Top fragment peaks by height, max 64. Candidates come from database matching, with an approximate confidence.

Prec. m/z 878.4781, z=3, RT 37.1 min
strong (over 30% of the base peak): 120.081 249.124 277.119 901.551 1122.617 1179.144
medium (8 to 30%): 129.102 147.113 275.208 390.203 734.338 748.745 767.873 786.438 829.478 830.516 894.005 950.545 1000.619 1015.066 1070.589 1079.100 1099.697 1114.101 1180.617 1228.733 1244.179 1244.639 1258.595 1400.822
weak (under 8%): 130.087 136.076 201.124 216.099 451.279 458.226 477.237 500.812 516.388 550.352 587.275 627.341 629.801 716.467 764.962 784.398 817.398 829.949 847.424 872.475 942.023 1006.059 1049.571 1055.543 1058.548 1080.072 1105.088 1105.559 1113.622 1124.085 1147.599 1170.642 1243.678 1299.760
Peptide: FEISQELEEKTAEVVANAEKIKK
Est. probability: 0.99
Other contenders: none
Calculated mass: 2632.3960 Da; Precursor mass error: +6.3 ppm; Matched intensity: 87%; Cleavages seen: 20 of 22; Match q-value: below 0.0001; Source protein: Large ribosomal subunit protein eL8 (rpl7ae, P62426); Residues: 7-29; Species: Methanococcus maripaludis; Order not fixed by the main ion series: A18-E19, K20-I21
Peak annotations: {"b2": 277.119, "y20++": 1122.617, "y21++": 1179.144, "a2": 249.124, "y8": 901.551, "imm(F)": 120.081, "y18++": 1015.066, "y9": 1000.619, "y17++": 950.545, "y1-H2O": 129.102, "y7": 830.516, "y21+++": 786.438, "y19++": 1079.100, "y19-NH3++": 1070.589, "b3": 390.203, "y16++": 894.005, "y22++ 13C": 1244.179, "y20-NH3++": 1114.101, "y1": 147.113, "y15++": 829.478, "y10": 1099.697, "b13++": 767.873, "y11": 1228.733, "y13": 1400.822, "y2": 275.208, "y20+++": 748.745, "b6": 734.338, "y6": 716.467, "y9++": 500.812, "y21-NH3++": 1170.642, "y8++": 451.279, "y4": 516.388, "y18-H2O++": 1006.059, "y12": 1299.760, "y20-H2O++": 1113.622, "int EISQ": 458.226, "prec-H2O+++": 872.475, "b4": 477.237, "y14++": 764.962, "y17-NH3++": 942.023, "int IS": 201.124, "y22++": 1243.678, "b7": 847.424, "y1-NH3": 130.087, "b14++": 817.398, "y10++": 550.352, "int SQ": 216.099}

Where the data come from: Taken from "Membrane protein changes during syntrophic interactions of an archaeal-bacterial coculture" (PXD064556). Species in the dataset: Nitratidesulfovibrio vulgaris str. Hildenborough and Methanococcus maripaludis S2. The sample: treatment: monoculture; material: whole cells; medium: CCMA medium, anaerobic, 37 °C; time: stationary phase. Protease: trypsin. The measurements used Orbitrap Exploris 480 as the mass spectrometer and HCD for fragmentation.